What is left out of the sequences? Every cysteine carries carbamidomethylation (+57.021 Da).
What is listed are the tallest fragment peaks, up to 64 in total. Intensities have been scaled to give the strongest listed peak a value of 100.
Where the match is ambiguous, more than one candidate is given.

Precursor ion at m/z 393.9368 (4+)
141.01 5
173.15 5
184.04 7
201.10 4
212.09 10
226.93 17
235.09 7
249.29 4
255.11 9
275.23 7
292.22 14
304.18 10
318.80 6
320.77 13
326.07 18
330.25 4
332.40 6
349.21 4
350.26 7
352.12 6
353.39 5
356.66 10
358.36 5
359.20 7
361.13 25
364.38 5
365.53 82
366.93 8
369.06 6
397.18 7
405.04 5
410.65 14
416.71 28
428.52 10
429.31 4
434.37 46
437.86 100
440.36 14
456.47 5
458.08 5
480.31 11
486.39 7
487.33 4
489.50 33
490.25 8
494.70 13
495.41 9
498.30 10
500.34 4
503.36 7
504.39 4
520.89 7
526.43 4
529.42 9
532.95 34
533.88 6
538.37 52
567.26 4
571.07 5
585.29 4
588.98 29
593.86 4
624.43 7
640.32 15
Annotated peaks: [(503.36, "y4"), (640.32, "y5 +H"), (320.77, "y5++"), (437.86, "y7++ +PH"), (494.70, "y8++ +N"), (538.37, "y9++ +S"), (588.98, "y10++ +T"), (416.71, "y11+++ +A"), (440.36, "y12+++ +A"), (184.04, "b3 +GGS(-h2o)"), (255.11, "b4 +A"), (326.07, "b5 +A"), (397.18, "b6 +A"), (498.30, "b7 +T"), (585.29, "b8 +S"), (529.42, "y9-H2O++"), (480.31, "b7-H2O")]
Proposed peptides:
  GGS(-h2o)AAATSNPHHDNVR (0.75)
  GGSAAAT(-h2o)SNPHHDNVR (0.05)
Measured neutral mass: 1571.718 Da

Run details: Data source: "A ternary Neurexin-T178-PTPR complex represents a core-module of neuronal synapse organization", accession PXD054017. Species in the dataset: Mus musculus and Rattus norvegicus. Experimental condition: material: brain membrane fraction; treatment: affinity purification with anti-NRX1A; method: Orbitrap Elite, CID top10. For digestion, trypsin was used. Fragment tolerance: 0.5 m/z.